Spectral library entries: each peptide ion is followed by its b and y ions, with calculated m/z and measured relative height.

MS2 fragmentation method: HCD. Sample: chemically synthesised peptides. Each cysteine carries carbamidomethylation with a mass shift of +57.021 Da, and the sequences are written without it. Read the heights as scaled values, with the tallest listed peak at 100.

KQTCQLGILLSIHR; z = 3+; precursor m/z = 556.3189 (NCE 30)
```
512.294/100 y4
625.378/80 y5
816.403/57 b7
738.462/55 y6
929.487/37 b8
175.119/27 y1
908.568/26 y8
1042.571/16 b9
646.298/15 b5
313.193/15 y5^2+
408.705/8 b7^2+
312.178/7 y2
425.262/5 y3
369.735/5 y6^2+
256.651/4 y4^2+
```

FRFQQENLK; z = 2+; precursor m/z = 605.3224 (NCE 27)
```
950.448/100 b7
1063.532/82 b8
147.113/68 y1
836.405/58 b6
374.240/28 y3
906.468/27 y7
260.197/24 y2
579.304/24 b4
707.362/21 b5
532.270/20 b8^2+
475.728/20 b7^2+
304.177/13 b2
503.282/8 y4
418.706/6 b6^2+
```

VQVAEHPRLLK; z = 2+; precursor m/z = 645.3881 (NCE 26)
```
228.134/100 b2
1062.642/80 y9
963.573/65 y8
626.435/64 y5
531.825/53 y9^2+
763.494/52 y6
664.341/35 b6
327.203/34 b3
572.335/28 b10^2+
892.536/27 y7
595.854/26 y10^2+
147.113/22 y1
527.282/15 b5
482.290/14 y8^2+
260.197/10 y2
1143.663/9 b10
398.240/8 b4
```

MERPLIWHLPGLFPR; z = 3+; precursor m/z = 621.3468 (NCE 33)
```
686.398/100 y6
926.492/33 b7
532.279/24 b8^2+
740.412/17 b6
799.482/12 y7
343.703/10 y6^2+
589.346/9 y5
1063.551/6 b8
588.821/5 b9^2+
936.541/4 y8
627.328/3 b5
417.191/2 b3
272.172/2 y2
1176.635/2 b9
463.749/2 b7^2+
175.119/2 y1
419.240/2 y3
801.475/1 y13^2+
468.774/1 y8^2+
400.245/1 y7^2+
1122.621/1 y9
665.858/1 b11^2+
561.814/1 y9^2+
370.710/1 b6^2+
314.168/1 b5^2+
795.934/1 b13^2+
722.400/1 b12^2+
```

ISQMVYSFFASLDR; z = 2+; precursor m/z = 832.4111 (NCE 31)
```
1105.531/100 y9
942.468/47 y8
1204.600/41 y10
329.182/26 b3
1335.640/24 y11
855.436/19 y7
708.367/17 y6
460.222/17 b4
175.119/12 y1
561.299/12 y5
490.262/11 y4
559.291/7 b5
201.123/3 b2
1463.699/3 y12
403.230/3 y3
290.146/3 y2
1550.731/3 y13
722.354/1 b6
809.386/1 b7
```

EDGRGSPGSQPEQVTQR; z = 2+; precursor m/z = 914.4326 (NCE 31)
```
792.398/100 y15^2+
849.911/10 y16^2+
857.448/6 y7
1226.612/6 y11
971.418/5 b10
631.352/5 y5
175.119/5 y1
1197.513/3 b12
458.199/3 b4
602.253/3 b6
1370.666/3 y13
613.810/2 y11^2+
404.225/2 y3
985.506/1 y8
763.887/1 y14^2+
1424.640/1 b14
503.294/1 y4
1072.538/1 y9
303.178/1 y2
1325.572/1 b13
```

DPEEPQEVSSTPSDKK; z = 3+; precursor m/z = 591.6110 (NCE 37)
```
574.320/100 y5
849.431/74 y8
471.172/48 b4
275.208/37 y2
825.326/37 b7
342.130/35 b3
213.087/34 b2
762.399/26 y7
696.284/22 b6
651.830/19 y12^2+
147.113/18 y1
675.367/17 y6
948.500/16 y9
1077.542/14 y10
287.663/13 y5^2+
477.267/9 y4
390.235/7 y3
568.225/6 b5
425.219/6 y8^2+
338.187/4 y6^2+
```

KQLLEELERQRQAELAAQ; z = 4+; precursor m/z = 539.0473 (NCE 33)
```
147.076/100 y1
646.025/78 b16^3+
622.346/36 b15^3+
669.704/30 b17^3+
584.651/26 b14^3+
218.114/20 y2
876.474/16 b14^2+
968.534/15 b16^2+
933.016/8 b15^2+
257.161/5 b2
370.245/4 b3
634.354/4 b10^2+
570.325/1 b9^2+
949.010/1 y16^2+
712.404/1 b11^2+
483.329/1 b4
650.342/1 y11^2+
612.372/1 b5
741.414/1 b6
706.884/1 y12^2+
1004.053/1 b17^2+
289.151/1 y3
```

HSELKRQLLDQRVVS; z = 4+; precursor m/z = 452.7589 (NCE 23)
```
568.329/100 b14^3+
535.306/55 b13^3+
106.050/28 y1
407.563/27 b10^3+
703.373/18 y6
369.221/17 b9^3+
485.632/17 y12^3+
502.283/15 b12^3+
588.346/11 y5
354.141/8 b3
610.841/7 b10^2+
205.118/7 y2
553.327/6 b9^2+
496.785/6 b8^2+
460.288/5 y4
529.304/4 y9^2+
450.249/4 b11^3+
331.526/3 b8^3+
557.656/3 y14^3+
440.243/2 b7^2+
352.190/2 y6^2+
607.354/1 y10^2+
408.732/1 y7^2+
225.098/1 b2
802.455/1 b13^2+
376.214/1 b6^2+
294.677/1 y5^2+
816.457/1 y7
```

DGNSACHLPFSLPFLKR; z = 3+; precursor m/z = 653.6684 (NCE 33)
```
660.419/100 y5
330.713/43 y5^2+
1104.656/28 y9
855.341/23 b8
860.535/18 y7
563.366/15 y4
175.119/15 y1
742.257/10 b7
416.298/9 y3
1007.604/7 y8
773.503/6 y6
173.056/5 b2
287.099/5 b3
552.832/5 y9^2+
793.437/4 y13^2+
1186.495/3 b11
836.953/3 y14^2+
893.975/3 y15^2+
1217.740/3 y10
374.131/2 b4
476.701/2 b9^2+
593.751/2 b11^2+
550.235/2 b10^2+
387.255/2 y6^2+
303.214/2 y2
```

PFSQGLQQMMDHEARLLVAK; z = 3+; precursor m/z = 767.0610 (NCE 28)
```
1028.027/100 y18^2+
920.482/46 y16^2+
245.128/37 b2
1101.562/30 y19^2+
758.383/25 b7
835.429/20 y14^2+
518.817/16 y9^2+
147.113/16 y1
1041.517/15 b18^2+
891.971/14 y15^2+
984.511/8 y17^2+
218.150/6 y2
707.371/6 y12^2+
317.218/6 y3
771.400/6 y13^2+
576.330/5 y10^2+
332.160/5 b3
460.219/4 b4
```

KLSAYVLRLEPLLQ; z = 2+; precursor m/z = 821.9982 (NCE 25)
```
748.964/100 b13^2+
470.297/44 y4
692.422/40 b12^2+
1173.699/36 b10
147.076/18 y1
260.160/13 y2
1401.810/12 y12
242.186/9 b2
1080.678/7 y9
981.609/6 y8
635.880/6 b11^2+
1243.741/6 y10
775.471/5 b7
587.353/5 b10^2+
1044.656/5 b9
662.387/4 b6
563.319/4 b5
1383.836/4 b12
931.572/4 b8
868.525/4 y7
599.340/4 y5
400.255/3 b4
1514.894/3 y13
1314.778/3 y11
1496.920/2 b13
329.218/2 b3
```

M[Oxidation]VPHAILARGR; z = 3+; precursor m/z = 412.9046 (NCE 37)
```
447.275/100 y8^2+
495.801/78 y9^2+
378.746/68 y7^2+
756.484/27 y7
685.447/15 y6
572.363/13 y5
343.227/12 y6^2+
175.119/12 y1
232.140/10 y2
459.279/7 y4
247.111/4 b2
893.543/4 y8
286.685/3 y5^2+
388.242/2 y3
545.336/2 y10^2+
230.143/1 y4^2+
333.176/1 b6^2+
```